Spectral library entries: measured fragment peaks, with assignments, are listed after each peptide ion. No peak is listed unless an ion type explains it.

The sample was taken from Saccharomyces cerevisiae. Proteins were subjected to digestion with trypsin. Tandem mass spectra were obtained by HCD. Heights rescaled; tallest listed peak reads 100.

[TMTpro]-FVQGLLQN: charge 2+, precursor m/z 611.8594
120.081 58 = immonium F
243.109 49 = y2-H2O
244.093 33 = y2-NH3
261.119 16 = y2
305.214 19 = tag ion
424.288 25 = a1
452.283 89 = b1
551.351 40 = b2
679.409 22 = b3
736.430 100 = b4
821.520 20 = a5
849.514 38 = b5
Probability correct: 99%